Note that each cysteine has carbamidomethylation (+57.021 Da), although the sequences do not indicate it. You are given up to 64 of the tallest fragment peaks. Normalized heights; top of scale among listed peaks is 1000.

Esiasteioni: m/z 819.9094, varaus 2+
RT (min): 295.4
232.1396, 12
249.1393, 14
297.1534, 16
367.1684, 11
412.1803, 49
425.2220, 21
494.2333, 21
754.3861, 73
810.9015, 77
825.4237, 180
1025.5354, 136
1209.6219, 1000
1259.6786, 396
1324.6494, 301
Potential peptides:
- QSVDPSSIAFLFDGR, 0.99
Mods: none
Calculated mass: 1637.8049 Da
Mass error: -0.4 ppm
Cleavages seen: 7 of 14
Order not shown by the fragments: Q1-V3, P5-S6, S7-I8, F10-L11, F12-D13, G14-R15
Peak labels:
232.1396, 12 [y2]
249.1393, 14 [unassigned]
297.1534, 16 [b3-H2O]
367.1684, 11 [unassigned]
412.1803, 49 [b4-H2O]
425.2220, 21 [unassigned]
494.2333, 21 [y4]
754.3861, 73 [y6]
810.9015, 77 [precursor-H2O(2+)]
825.4237, 180 [y7]
1025.5354, 136 [y9]
1209.6219, 1000 [y11]
1259.6786, 396 [unassigned]
1324.6494, 301 [y12]

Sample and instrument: Sample species: Physcomitrium patens. Proteolysis was carried out with trypsin. The instrument in this experiment was LTQ Orbitrap Velos.